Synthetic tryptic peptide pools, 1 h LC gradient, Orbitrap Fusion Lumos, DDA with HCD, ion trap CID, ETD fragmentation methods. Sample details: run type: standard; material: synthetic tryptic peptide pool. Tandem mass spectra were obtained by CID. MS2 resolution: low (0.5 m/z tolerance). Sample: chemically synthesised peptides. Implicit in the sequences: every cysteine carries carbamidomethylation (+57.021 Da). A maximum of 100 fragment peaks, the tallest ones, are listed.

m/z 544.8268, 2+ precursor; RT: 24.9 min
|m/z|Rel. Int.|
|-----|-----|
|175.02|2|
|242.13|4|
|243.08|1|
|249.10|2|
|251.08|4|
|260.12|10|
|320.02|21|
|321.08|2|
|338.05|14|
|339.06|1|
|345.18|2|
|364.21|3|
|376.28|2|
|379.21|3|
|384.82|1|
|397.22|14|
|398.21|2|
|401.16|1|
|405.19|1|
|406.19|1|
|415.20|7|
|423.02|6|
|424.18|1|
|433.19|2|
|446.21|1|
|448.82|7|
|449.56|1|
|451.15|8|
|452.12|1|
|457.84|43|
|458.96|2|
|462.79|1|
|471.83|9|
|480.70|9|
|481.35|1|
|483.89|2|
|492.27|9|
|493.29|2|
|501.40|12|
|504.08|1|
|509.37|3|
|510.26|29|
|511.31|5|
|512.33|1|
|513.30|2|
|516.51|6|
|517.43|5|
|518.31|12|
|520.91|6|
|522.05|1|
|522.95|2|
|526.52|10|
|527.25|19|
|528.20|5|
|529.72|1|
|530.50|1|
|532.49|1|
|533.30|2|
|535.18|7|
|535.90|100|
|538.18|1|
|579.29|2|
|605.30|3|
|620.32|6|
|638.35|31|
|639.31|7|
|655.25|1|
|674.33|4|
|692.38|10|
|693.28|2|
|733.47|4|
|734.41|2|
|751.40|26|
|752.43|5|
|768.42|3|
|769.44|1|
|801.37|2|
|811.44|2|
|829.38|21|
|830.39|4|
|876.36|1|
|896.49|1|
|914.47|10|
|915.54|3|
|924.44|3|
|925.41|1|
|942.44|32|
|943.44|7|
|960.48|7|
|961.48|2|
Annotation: b2 (175.02), y2-H2O (242.13), y2 (260.12), b3-H2O (320.02), b3 (338.05), y3-H2O (379.21), y3 (397.22), y3 iso1 (398.21), b4-H2O (433.19), b4 (451.15), b4 iso1 (452.12), y7++ (457.84), b8++ (471.83), y4-H2O or y8-H2O++ (492.27), y8++ (501.40), y4 (510.26), y4 iso1 (511.31), precursor-H2O++ (535.90), b5 (579.29), y5-H2O (620.32), y5 (638.35), y5 iso1 (639.31), b6-H2O (674.33), b6 (692.38), b6 iso1 (693.28), y6-H2O (733.47), y6 (751.40), y6 iso1 (752.43), a7 (801.37), b7-H2O (811.44), b7 (829.38), b7 iso1 (830.39), y7 (914.47), y7 iso1 (915.54), b8-H2O (924.44), b8 (942.44), b8 iso1 (943.44)
Best hit: SSYLKIHLK (confidence 99%)
PTMs: none | Molecular formula: C51H85N13O13 | Error: +0.1 ppm | Intensity explained: 73% | Observed mass: 1087.639 Da | Stretches of unproven order: none